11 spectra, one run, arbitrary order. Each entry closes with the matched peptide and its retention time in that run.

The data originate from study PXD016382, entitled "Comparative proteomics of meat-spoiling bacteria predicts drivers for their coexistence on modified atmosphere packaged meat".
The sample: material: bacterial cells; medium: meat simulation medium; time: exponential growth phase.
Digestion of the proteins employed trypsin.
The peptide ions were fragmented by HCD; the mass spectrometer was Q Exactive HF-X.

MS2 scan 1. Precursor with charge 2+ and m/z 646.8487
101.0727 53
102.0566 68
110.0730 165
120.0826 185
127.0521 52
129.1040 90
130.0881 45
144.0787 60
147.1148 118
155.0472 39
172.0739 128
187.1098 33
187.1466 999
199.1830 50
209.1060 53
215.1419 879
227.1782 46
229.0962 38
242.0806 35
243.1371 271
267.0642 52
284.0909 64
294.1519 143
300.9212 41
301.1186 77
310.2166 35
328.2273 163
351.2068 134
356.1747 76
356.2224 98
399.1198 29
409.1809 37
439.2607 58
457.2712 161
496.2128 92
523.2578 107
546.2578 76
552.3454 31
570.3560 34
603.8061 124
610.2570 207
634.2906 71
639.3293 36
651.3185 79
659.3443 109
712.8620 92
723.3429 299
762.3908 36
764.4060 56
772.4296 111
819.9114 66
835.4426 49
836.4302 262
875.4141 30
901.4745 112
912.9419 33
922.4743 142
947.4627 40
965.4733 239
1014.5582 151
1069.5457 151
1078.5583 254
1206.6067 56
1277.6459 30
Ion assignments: 147.1148 is y1 +K | 294.1519 is y2 +M[Oxidation] | 409.1809 is y3 +D | 496.2128 is y4 +S | 610.2570 is y5 +N | 723.3429 is y6 +L | 836.4302 is y7 +I | 965.4733 is y8 +E | 1078.5583 is y9 +L | 215.1419 is b2 +TL | 328.2273 is b3 +L | 457.2712 is b4 +E | 570.3560 is b5 +I | 129.1040 is y1-H2O | 130.0881 is y1-NH3 | 546.2578 is y5-CH4SO | 659.3443 is y6-CH4SO | 772.4296 is y7-CH4SO | 901.4745 is y8-CH4SO | 947.4627 is y8-H2O | 1014.5582 is y9-CH4SO | 310.2166 is b3-H2O | 439.2607 is b4-H2O | 552.3454 is b5-H2O | 187.1466 is a2 | 199.1830 is LL-CO internal | 227.1782 is LL internal | 243.1371 is LE internal | 356.2224 is LLE internal | 102.0566 is E immonium
Rank 1: TLLEILNSDM[Oxidation]K
Conf.: very strong, 99%
Could also be: none
RT (min): 54.0

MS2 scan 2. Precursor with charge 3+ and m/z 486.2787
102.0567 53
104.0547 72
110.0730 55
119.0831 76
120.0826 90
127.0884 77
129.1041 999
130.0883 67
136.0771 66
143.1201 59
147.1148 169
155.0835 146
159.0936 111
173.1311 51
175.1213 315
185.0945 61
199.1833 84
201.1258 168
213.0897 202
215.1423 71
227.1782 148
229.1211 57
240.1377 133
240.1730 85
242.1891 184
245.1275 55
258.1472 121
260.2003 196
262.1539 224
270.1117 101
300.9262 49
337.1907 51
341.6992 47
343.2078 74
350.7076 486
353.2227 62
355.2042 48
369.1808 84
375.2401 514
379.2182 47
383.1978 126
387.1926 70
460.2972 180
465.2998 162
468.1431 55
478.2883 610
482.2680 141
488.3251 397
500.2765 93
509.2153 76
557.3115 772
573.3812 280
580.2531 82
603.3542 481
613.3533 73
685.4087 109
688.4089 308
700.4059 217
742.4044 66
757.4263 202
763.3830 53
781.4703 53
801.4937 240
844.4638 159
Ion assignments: 175.1213 is y1 +R | 262.1539 is y2 +S | 375.2401 is y3 +L | 488.3251 is y4 +I | 603.3542 is y5 +D | 700.4059 is y6 +P | 350.7076 is y6²⁺ | 757.4263 is y7 +G | 379.2182 is y7²⁺ | 844.4638 is y8 +S | 258.1472 is b2 +EK | 387.1926 is b3 +E | 500.2765 is b4 +I | 245.1275 is y2-NH3 | 341.6992 is y6-H2O²⁺ | 240.1377 is b2-H2O | 369.1808 is b3-H2O | 185.0945 is b3-H2O²⁺ | 482.2680 is b4-H2O | 102.0567 is a1 | 270.1117 is GPD internal | 355.2042 is LSGP internal | 383.1978 is GPDI internal
Rank 1: EKEILSGPDILSR
Conf.: very strong, 99%
Could also be: none
RT (min): 45.8

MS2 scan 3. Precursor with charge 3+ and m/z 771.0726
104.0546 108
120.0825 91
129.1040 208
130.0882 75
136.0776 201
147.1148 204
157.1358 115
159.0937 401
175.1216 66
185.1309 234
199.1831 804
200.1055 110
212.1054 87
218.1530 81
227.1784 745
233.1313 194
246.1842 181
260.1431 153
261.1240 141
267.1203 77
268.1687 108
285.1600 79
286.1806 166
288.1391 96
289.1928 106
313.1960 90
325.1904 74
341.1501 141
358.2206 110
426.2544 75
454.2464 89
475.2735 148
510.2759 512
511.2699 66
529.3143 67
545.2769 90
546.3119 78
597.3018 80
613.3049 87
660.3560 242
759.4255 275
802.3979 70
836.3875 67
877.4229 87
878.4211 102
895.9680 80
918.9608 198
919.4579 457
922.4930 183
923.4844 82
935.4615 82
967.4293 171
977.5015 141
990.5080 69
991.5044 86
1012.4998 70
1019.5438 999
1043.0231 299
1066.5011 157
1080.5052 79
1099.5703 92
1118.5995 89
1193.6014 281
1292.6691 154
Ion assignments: 147.1148 is y1 +K | 218.1530 is y2 +A | 289.1928 is y3 +A | 475.2735 is y4 +W | 546.3119 is y5 +A | 660.3560 is y6 +N | 759.4255 is y7 +V | 922.4930 is y8 +Y | 1019.5438 is y9 +P | 510.2759 is y9²⁺ | 895.9680 is y16²⁺ | 977.5015 is y17²⁺ +Y | 1043.0231 is y18²⁺ +M | 1099.5703 is y19²⁺ +L | 227.1784 is b2 +IL | 358.2206 is b3 +M | 1193.6014 is b10 | 597.3018 is b10²⁺ | 1292.6691 is b11 +V | 129.1040 is y1-H2O | 130.0882 is y1-NH3 | 199.1831 is a2 | 285.1600 is VNA internal | 545.2769 is PYVNA internal | 104.0546 is M immonium | 136.0776 is Y immonium | 159.0937 is W immonium
Rank 1: ILMYNSVDKEVPYVNAWAAK
Conf.: very strong, 99%
Could also be: none
RT (min): 53.8

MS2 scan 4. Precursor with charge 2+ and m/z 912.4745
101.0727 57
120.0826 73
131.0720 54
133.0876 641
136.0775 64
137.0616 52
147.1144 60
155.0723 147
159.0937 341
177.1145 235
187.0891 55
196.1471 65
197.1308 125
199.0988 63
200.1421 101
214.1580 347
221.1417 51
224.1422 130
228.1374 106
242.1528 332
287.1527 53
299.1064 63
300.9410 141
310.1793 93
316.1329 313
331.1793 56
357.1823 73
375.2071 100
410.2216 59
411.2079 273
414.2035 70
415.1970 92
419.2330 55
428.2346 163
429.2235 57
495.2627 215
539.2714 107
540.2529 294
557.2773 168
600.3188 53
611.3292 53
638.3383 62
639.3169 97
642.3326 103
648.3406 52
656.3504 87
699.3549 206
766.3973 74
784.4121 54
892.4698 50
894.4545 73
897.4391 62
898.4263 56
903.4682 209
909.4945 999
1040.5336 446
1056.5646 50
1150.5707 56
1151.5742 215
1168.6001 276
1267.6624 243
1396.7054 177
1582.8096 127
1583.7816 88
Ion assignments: 147.1144 is y1 +K | 310.1793 is y2 +Y | 495.2627 is y4 +GQ | 642.3326 is y5 +F | 699.3549 is y6 +G | 909.4945 is y8 +PL | 1040.5336 is y9 +M | 1168.6001 is y10 +Q | 1267.6624 is y11 +V | 1396.7054 is y12 +E | 1582.8096 is y13 +W | 242.1528 is b2 +QL | 428.2346 is b3 +W | 557.2773 is b4 +E | 656.3504 is b5 +V | 784.4121 is b6 +Q | 892.4698 is y8-NH3 | 1151.5742 is y10-NH3 | 224.1422 is b2-H2O | 410.2216 is b3-H2O | 411.2079 is b3-NH3 | 539.2714 is b4-H2O | 540.2529 is b4-NH3 | 638.3383 is b5-H2O | 639.3169 is b5-NH3 | 766.3973 is b6-H2O | 897.4391 is b7-H2O | 898.4263 is b7-NH3 | 101.0727 is a1 | 214.1580 is a2 | 903.4682 is precursor-H2O²⁺ | 200.1421 is VQ-CO internal | 228.1374 is VQ internal | 316.1329 is WE internal | 357.1823 is EVQ internal | 375.2071 is LGFG internal | 600.3188 is PLGFGQ internal | 120.0826 is F immonium | 136.0775 is Y immonium | 159.0937 is W immonium
Rank 1: QLWEVQMPLGFGQYK
Conf.: very strong, 99%
Could also be: none
RT (min): 61.2

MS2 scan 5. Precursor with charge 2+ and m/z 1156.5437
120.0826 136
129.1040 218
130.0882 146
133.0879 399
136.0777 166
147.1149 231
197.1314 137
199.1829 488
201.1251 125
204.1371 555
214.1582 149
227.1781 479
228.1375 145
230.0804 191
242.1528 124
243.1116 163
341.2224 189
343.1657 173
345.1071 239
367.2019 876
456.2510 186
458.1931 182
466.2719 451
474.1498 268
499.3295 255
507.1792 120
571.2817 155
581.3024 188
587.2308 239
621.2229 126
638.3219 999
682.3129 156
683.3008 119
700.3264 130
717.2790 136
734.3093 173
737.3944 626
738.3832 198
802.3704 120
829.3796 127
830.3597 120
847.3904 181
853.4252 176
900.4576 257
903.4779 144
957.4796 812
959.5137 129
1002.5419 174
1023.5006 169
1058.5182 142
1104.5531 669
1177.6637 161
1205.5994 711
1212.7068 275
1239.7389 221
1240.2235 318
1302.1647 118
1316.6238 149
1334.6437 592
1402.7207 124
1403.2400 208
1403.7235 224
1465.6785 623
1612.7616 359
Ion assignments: 147.1149 is y1 +K | 204.1371 is y2 +G | 367.2019 is y3 +Y | 466.2719 is y4 +V | 581.3024 is y5 +D | 638.3219 is y6 +G | 737.3944 is y7 +V | 900.4576 is y8 +Y | 957.4796 is y9 +G | 1104.5531 is y10 +F | 1205.5994 is y11 +T | 1334.6437 is y12 +E | 1465.6785 is y13 +M | 1612.7616 is y14 +F | 227.1781 is b2 +IL | 341.2224 is b3 +N | 456.2510 is b4 +D | 571.2817 is b5 +D | 700.3264 is b6 +E | 847.3904 is b7 +F | 129.1040 is y1-H2O | 130.0882 is y1-NH3 | 1316.6238 is y12-H2O | 682.3129 is b6-H2O | 683.3008 is b6-NH3 | 829.3796 is b7-H2O | 830.3597 is b7-NH3 | 199.1829 is a2 | 228.1375 is LN internal | 230.0804 is ND internal | 343.1657 is LND internal | 345.1071 is NDD internal | 458.1931 is LNDD internal | 474.1498 is NDDE internal | 507.1792 is DDEF internal | 120.0826 is F immonium | 136.0777 is Y immonium
Rank 1: ILNDDEFMETFGYVGDVYGK
Conf.: very strong, 99%
Could also be: none
RT (min): 62.3

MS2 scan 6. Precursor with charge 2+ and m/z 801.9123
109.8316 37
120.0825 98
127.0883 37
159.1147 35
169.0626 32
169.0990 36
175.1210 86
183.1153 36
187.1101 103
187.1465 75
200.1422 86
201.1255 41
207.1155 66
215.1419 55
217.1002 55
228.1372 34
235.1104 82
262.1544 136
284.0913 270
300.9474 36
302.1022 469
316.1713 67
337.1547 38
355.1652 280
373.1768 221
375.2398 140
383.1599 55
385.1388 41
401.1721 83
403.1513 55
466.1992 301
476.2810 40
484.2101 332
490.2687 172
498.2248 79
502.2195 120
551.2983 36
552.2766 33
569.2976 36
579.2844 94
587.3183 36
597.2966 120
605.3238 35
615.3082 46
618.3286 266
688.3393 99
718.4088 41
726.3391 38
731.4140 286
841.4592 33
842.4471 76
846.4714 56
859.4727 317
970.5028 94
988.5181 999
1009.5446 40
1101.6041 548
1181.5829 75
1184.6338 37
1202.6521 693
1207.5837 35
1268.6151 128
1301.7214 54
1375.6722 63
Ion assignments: 175.1210 is y1 +R | 262.1544 is y2 +S | 375.2398 is y3 +L | 490.2687 is y4 +D | 618.3286 is y5 +Q | 731.4140 is y6 +L | 859.4727 is y7 +Q | 988.5181 is y8 +E | 1101.6041 is y9 +I | 1202.6521 is y10 +T | 1301.7214 is y11 +V | 302.1022 is b3 +EGD | 401.1721 is b4 +V | 502.2195 is b5 +T | 615.3082 is b6 +I | 841.4592 is y7-H2O | 842.4471 is y7-NH3 | 970.5028 is y8-H2O | 1184.6338 is y10-H2O | 169.0626 is b2-H2O | 284.0913 is b3-H2O | 383.1599 is b4-H2O | 484.2101 is b5-H2O | 597.2966 is b6-H2O | 726.3391 is b7-H2O | 373.1768 is a4 | 183.1153 is VT-H2O internal | 187.1465 is TI-CO internal | 201.1255 is VT internal | 215.1419 is TI internal
Rank 1: EGDVTIEQLQDLSR
Conf.: very strong, 99%
Could also be: none
RT (min): 50.9

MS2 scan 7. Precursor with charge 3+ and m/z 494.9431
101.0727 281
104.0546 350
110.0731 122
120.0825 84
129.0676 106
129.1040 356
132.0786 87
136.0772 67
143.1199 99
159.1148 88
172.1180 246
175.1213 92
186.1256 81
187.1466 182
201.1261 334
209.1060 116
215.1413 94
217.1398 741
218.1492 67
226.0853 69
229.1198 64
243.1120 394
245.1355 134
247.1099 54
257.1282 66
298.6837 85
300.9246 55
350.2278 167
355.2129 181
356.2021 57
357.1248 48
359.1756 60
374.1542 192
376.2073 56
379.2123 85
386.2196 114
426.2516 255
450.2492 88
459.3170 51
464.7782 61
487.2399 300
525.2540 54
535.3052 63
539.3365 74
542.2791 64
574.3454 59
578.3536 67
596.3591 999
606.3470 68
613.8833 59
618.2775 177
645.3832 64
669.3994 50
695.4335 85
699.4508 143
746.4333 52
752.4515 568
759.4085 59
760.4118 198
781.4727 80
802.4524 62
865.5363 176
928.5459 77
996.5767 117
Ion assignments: 355.2129 is y3 +HAK | 426.2516 is y4 +A | 539.3365 is y5 +I | 596.3591 is y6 +G | 298.6837 is y6²⁺ | 695.4335 is y7 +V | 752.4515 is y8 +G | 865.5363 is y9 +I | 996.5767 is y10 +M | 245.1355 is b2 +MI | 359.1756 is b3 +N | 487.2399 is b4 +Q | 618.2775 is b5 +M | 129.1040 is y1-H2O | 201.1261 is y2-NH3 | 217.1398 is a2 | 209.1060 is AH internal | 243.1120 is NQ internal | 374.1542 is NQM internal | 379.2123 is GIAH internal | 101.0727 is Q immonium | 104.0546 is M immonium | 110.0731 is H immonium
Rank 1: MINQMIGVGIAHAK
Conf.: very strong, 99%
Could also be: none
Looks chimeric with: GAQALIFGKPIPNR (3+), giving 129.0676 is b2 | 175.1213 is y1 | 257.1282 is b3 | 386.2196 is y3 | 781.4727 is y7 | 928.5459 is y8
RT (min): 45.4

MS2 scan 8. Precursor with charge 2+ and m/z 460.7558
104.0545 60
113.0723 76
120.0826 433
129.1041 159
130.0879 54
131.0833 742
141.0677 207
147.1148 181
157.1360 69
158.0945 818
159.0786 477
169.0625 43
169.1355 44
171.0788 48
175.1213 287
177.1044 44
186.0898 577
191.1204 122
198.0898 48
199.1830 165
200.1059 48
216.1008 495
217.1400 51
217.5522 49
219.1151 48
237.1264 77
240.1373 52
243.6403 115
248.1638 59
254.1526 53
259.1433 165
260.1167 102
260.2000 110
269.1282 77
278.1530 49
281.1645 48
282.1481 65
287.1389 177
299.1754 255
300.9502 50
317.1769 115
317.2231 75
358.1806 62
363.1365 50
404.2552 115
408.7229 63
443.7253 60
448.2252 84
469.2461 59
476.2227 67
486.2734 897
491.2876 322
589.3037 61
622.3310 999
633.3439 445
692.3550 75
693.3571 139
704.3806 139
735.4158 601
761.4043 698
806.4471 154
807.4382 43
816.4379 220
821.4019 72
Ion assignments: 147.1148 is y1 +K | 260.2000 is y2 +I | 317.2231 is y3 +G | 404.2552 is y4 +S | 491.2876 is y5 +S | 622.3310 is y6 +M | 735.4158 is y7 +I | 806.4471 is y8 +A | 186.0898 is b2 +NA | 299.1754 is b3 +I | 129.1041 is y1-H2O | 130.0879 is y1-NH3 | 169.0625 is b2-NH3 | 281.1645 is b3-H2O | 282.1481 is b3-NH3 | 158.0945 is a2 | 363.1365 is MSSG internal | 104.0545 is M immonium
Rank 1: NAIMSSGIK
Conf.: strong, 90%
Could also be: none
RT (min): 34.8

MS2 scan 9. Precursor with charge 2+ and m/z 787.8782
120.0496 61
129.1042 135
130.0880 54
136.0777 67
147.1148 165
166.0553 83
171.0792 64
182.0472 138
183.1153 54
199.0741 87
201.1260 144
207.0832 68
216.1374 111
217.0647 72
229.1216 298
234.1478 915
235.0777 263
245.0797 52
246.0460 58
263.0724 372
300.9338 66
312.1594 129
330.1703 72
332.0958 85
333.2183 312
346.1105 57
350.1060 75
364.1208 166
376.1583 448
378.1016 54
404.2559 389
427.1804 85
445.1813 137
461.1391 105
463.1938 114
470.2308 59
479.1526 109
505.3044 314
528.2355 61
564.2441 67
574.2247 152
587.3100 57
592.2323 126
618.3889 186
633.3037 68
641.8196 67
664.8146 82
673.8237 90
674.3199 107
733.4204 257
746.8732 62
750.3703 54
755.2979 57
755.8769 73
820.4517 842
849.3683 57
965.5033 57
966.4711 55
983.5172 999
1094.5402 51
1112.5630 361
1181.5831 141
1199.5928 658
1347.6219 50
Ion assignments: 147.1148 is y1 +K | 234.1478 is y2 +S | 333.2183 is y3 +V | 404.2559 is y4 +A | 505.3044 is y5 +T | 618.3889 is y6 +L | 733.4204 is y7 +D | 820.4517 is y8 +S | 983.5172 is y9 +Y | 1112.5630 is y10 +E | 1199.5928 is y11 +S | 673.8237 is y12²⁺ +M[Oxidation] | 229.1216 is b2 +LD | 376.1583 is b3 +M[Oxidation] | 463.1938 is b4 +S | 592.2323 is b5 +E | 755.2979 is b6 +Y | 129.1042 is y1-H2O | 130.0880 is y1-NH3 | 216.1374 is y2-H2O | 965.5033 is y9-H2O | 1094.5402 is y10-H2O | 1181.5831 is y11-H2O | 641.8196 is y12-CH4SO²⁺ | 664.8146 is y12-H2O²⁺ | 312.1594 is b3-CH4SO | 445.1813 is b4-H2O | 528.2355 is b5-CH4SO | 574.2247 is b5-H2O | 201.1260 is a2 | 564.2441 is a5 | 755.8769 is precursor-CH4SO²⁺ | 207.0832 is M[Oxidation]S-CO internal | 217.0647 is M[Oxidation]S-H2O internal | 235.0777 is M[Oxidation]S internal | 263.0724 is DM[Oxidation] internal | 330.1703 is DLT internal | 332.0958 is DM[Oxidation]S-H2O internal | 346.1105 is M[Oxidation]SE-H2O internal | 350.1060 is DM[Oxidation]S internal | 364.1208 is M[Oxidation]SE internal | 479.1526 is DM[Oxidation]SE internal | 136.0777 is Y immonium | 674.3199 is y12²⁺ 13C
Rank 1: LDM[Oxidation]SEYSDLTAVSK
Conf.: very strong, 99%
Could also be: none
RT (min): 43.5

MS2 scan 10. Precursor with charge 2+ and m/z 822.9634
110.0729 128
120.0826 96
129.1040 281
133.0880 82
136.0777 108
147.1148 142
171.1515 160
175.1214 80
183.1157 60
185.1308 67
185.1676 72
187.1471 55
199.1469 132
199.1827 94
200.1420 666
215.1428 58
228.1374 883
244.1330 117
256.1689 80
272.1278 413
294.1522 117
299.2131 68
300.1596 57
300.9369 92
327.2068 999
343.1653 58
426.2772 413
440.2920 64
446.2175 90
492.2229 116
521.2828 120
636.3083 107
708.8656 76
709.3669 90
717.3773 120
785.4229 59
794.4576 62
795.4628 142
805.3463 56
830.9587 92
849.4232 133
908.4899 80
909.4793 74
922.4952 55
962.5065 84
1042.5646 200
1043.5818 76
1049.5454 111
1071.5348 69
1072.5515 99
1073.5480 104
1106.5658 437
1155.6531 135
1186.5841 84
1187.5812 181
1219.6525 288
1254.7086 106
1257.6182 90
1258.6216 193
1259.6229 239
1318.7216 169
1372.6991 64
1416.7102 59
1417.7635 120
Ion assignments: 147.1148 is y1 +K | 294.1522 is y2 +M[Oxidation] | 521.2828 is y4 +NI | 636.3083 is y5 +D | 849.4232 is y7 +NV | 962.5065 is y8 +L | 1049.5454 is y9 +S | 1106.5658 is y10 +G | 1219.6525 is y11 +L | 1318.7216 is y12 +V | 228.1374 is b2 +NI | 327.2068 is b3 +V | 426.2772 is b4 +V | 129.1040 is y1-H2O | 785.4229 is y7-CH4SO | 1042.5646 is y10-CH4SO | 1155.6531 is y11-CH4SO | 200.1420 is a2 | 299.2131 is a3 | 171.1515 is VV-CO internal | 199.1469 is VV internal | 343.1653 is DNI internal
Rank 1: NIVVLGSLNVDNIM[Oxidation]K
Conf.: very strong, 99%
Could also be: none
RT (min): 55.3

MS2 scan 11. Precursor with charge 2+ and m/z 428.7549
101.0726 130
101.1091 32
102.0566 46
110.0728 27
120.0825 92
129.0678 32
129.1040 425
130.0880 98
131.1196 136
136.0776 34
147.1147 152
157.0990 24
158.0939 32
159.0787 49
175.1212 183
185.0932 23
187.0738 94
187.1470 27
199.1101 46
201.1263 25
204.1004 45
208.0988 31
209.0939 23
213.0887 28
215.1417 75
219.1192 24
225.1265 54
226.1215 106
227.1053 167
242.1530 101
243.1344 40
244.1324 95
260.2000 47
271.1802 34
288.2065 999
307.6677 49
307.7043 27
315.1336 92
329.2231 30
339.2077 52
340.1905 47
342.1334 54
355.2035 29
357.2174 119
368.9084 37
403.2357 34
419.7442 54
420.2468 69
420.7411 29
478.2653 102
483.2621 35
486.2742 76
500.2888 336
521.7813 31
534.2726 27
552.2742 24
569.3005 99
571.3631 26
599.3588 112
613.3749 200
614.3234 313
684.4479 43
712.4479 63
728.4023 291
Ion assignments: 175.1212 is y1 +R | 288.2065 is y2 +L | 403.2357 is y3 +D | 500.2888 is y4 +P | 613.3749 is y5 +I | 728.4023 is y6 +D | 244.1324 is b2 +KD | 357.2174 is b3 +I | 569.3005 is b5 +PD | 158.0939 is y1-NH3 | 271.1802 is y2-NH3 | 483.2621 is y4-NH3 | 226.1215 is b2-H2O | 227.1053 is b2-NH3 | 339.2077 is b3-H2O | 340.1905 is b3-NH3 | 552.2742 is b5-NH3 | 101.1091 is a1 | 329.2231 is a3 | 419.7442 is precursor-H2O²⁺ | 185.0932 is PD-CO internal | 213.0887 is PD internal
Rank 1: KDIPDLR
Conf.: very strong, 99%
Could also be: none
RT (min): 31.7